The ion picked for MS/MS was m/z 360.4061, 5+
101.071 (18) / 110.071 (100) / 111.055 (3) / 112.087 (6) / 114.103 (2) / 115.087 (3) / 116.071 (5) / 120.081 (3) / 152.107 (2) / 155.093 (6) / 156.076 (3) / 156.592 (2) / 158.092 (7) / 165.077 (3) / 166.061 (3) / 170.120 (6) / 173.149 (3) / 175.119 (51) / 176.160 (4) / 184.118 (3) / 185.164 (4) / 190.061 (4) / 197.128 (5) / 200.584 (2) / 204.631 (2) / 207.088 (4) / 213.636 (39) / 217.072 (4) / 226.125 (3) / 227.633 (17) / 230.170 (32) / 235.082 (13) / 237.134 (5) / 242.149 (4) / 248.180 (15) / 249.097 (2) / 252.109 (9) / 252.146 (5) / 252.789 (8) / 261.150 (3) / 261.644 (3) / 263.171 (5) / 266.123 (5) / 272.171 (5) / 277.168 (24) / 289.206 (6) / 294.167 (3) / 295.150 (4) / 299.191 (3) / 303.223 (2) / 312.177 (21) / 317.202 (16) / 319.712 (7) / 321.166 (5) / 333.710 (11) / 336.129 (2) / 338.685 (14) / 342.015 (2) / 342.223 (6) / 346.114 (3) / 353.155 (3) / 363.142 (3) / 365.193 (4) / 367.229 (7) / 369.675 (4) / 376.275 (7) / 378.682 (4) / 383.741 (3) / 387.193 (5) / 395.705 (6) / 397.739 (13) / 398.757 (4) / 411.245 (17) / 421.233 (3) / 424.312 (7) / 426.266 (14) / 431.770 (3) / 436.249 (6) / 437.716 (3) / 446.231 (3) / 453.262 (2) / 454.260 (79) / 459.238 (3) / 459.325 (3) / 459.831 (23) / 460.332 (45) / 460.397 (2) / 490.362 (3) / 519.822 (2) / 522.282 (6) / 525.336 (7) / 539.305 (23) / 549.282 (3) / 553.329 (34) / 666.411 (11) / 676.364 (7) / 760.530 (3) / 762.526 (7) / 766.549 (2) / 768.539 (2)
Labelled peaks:
175.119 → y1
312.177 → y2
156.592 → y2^2
411.245 → y3
539.305 → y4
676.364 → y5
338.685 → y5^2
226.125 → y5^3
395.705 → y6^2
446.231 → y7^2
317.202 → b1
454.260 → b2
227.633 → b2^2
553.329 → b3
277.168 → b3^2
666.411 → b4
333.710 → b4^2
397.739 → b5^2
158.092 → y1-NH3
294.167 → y2-H2O
295.150 → y2-NH3
522.282 → y4-NH3
261.644 → y4-NH3^2
387.193 → y6-NH3^2
437.716 → y7-NH3^2
436.249 → b2-H2O
289.206 → a1
426.266 → a2
525.336 → a3
237.134 → internal-HV
242.149 → internal-LQ
252.109 → internal-NH
266.123 → internal-HQ
353.155 → internal-TNH
365.193 → internal-HQV
101.071 → Q immonium
110.071 → H immonium
112.087 → R-NH3 immonium
230.170 → cleaved tag
Matches:
1. [+229.1629]-SHVLQLTNHQVHR (prob. 99%)
Modified residues: a TMT 6/10/11-plex tag on the N-terminus
Precursor error: -1.1 ppm
Bonds covered: 12 of 12
Order not shown by the fragments: none

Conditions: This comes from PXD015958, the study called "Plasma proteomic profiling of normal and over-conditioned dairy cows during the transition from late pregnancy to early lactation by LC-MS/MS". Organism of origin: Bos taurus. Recorded for this sample: strain: Holstein; material: blood plasma. The peptides result from digestion with trypsin. Which instrument? Q Exactive Plus.